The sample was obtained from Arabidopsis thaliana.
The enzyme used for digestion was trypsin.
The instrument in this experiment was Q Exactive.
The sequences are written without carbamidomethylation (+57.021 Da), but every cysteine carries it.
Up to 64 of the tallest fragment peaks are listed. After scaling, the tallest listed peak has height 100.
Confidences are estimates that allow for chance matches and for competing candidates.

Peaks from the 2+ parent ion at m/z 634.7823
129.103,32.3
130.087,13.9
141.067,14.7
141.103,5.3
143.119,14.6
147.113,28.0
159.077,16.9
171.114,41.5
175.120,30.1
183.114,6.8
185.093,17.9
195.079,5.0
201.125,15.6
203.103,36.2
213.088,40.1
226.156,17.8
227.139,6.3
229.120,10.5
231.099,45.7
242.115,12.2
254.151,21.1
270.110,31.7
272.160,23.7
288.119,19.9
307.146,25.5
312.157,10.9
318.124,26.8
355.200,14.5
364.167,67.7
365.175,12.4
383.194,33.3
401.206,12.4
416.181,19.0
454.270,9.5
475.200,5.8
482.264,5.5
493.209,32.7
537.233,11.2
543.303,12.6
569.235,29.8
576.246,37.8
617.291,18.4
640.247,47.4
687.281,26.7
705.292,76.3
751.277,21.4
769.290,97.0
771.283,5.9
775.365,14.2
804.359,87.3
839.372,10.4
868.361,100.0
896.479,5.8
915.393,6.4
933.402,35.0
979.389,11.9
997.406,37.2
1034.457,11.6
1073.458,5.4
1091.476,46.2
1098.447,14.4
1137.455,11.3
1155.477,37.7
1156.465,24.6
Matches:
1. LGTEVEM[Oxidation]EGCK 0.99
Matched intensity: 79%; Backbone bonds with an ion: 10 of 10; Measured neutral mass: 1267.550 Da; Residues whose order the peaks leave open: none
Interpreted peaks:
* 868.36 = y7
* 769.29 = y6
* 804.36 = y7-CH4SO
* 705.29 = y6-CH4SO
* 364.17 = y3
* 640.25 = y5
* 1091.48 = y10-CH4SO
* 231.10 = TE internal
* 171.11 = b2
* 213.09 = TE-H2O internal
* 576.25 = y5-CH4SO
* 1155.48 = y10
* 997.41 = y8
* 203.10 = TE-CO internal
* 933.40 = y8-CH4SO
* 383.19 = b4-H2O
* 493.21 = y4
* 129.10 = y1-H2O
* 270.11 = GTE-H2O internal
* 569.24 = y10-H2O++
* 147.11 = y1
* 307.15 = y2
* 272.16 = b3
* 751.28 = y6-H2O
* 254.15 = b3-H2O
* 288.12 = GTE internal
* 159.08 = GT internal
* 201.13 = EV-CO internal
* 141.07 = GT-H2O internal
* 143.12 = a2
* 1098.45 = y9
* 130.09 = y1-NH3
* 401.21 = b4
* 979.39 = y8-H2O
* 1034.46 = y9-CH4SO
* 1137.46 = y10-H2O
* 229.12 = EV internal
* 475.20 = y4-H2O
* 482.26 = b5-H2O